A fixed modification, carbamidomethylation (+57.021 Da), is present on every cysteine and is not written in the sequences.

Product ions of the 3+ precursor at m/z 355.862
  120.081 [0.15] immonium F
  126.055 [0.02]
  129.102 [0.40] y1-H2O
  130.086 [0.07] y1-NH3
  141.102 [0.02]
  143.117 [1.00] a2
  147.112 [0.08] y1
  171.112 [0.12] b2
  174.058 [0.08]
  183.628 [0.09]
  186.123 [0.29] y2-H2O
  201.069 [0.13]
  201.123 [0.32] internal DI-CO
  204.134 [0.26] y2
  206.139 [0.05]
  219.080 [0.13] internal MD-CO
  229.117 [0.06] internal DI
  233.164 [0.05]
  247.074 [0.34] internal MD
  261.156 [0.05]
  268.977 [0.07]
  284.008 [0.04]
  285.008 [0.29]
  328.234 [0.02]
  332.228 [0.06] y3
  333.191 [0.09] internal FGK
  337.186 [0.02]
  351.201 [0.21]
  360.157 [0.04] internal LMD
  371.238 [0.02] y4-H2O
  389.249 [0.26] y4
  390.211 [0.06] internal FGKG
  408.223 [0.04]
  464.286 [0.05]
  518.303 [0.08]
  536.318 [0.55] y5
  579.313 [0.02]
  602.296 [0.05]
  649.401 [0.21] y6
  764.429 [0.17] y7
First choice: GLMDIFGKGK
ID confidence: 0.99
Calculated mass: 1064.5689 Da | Explained intensity: 77% | Cleavages seen: 8 of 9 | From protein: Ras association domain-containing protein 8 (RASSF8, Q8NHQ8) | Protein positions: 138-147 | Protein's organism: Homo sapiens

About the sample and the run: Sample source (organism): Homo sapiens. The proteins underwent trypsin digestion. Ions fragmented via HCD.